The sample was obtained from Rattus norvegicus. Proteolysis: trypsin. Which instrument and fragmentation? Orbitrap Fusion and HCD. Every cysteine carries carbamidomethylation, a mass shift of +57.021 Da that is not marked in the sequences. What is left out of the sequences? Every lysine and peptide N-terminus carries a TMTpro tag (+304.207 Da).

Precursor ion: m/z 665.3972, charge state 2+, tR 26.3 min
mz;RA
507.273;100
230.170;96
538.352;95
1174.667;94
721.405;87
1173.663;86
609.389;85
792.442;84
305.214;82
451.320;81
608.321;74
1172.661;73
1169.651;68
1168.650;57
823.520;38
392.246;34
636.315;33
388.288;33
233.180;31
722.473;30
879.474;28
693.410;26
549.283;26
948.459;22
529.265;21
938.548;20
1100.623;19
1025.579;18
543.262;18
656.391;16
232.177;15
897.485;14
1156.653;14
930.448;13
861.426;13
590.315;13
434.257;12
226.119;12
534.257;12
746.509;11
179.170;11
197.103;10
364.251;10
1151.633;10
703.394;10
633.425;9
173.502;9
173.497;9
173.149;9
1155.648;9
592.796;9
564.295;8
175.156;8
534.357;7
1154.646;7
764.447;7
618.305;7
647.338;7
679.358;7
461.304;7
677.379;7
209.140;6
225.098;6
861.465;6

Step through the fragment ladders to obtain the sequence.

The neutral mass calculated from the precursor m/z 665.3972 and charge 2+ is 1328.780 Da.

y ions read from the C-terminal end; the starting point is water plus a proton (19.018):
y1 451.320: +432.302 = K(+304.21)
y2 538.352: +87.032 = S
y3 609.389: +71.037 = A
y4 722.473: +113.084 = L/I
y5 823.520: +101.047 = T
y6 938.548: +115.028 = D
End of the y ladder to MH+: 391.24 = S with the terminal +304.21

b ladder as read from the N-terminus, with a proton (1.007) as the base:
b1 392.246: +391.239 = S with the terminal +304.21
b2 507.273: +115.027 = D
b3 608.321: +101.048 = T
b4 721.405: +113.084 = L/I
b5 792.442: +71.037 = A
b6 879.474: +87.032 = S
From the end of the b ladder to the whole peptide (MH+, less water): 432.30 = K(+304.21)

Record: peptide SDTLASK, matched; mass 1328.780 Da, calculated. The ladders do not distinguish L from I.

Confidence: 99%
Peaks accounted for: 507.273: b2, 538.352: y2, 721.405: b4, 609.389: y3, 792.442: b5, 305.214: cleaved tag, 451.320: y1, 608.321: b3, 823.520: y5, 392.246: b1, 722.473: y4, 879.474: b6, 693.410: a4, 938.548: y6, 656.391: parent-H2O++, 590.315: b3-H2O, 364.251: a1, 703.394: b4-H2O, 764.447: a5, 861.465: b6-H2O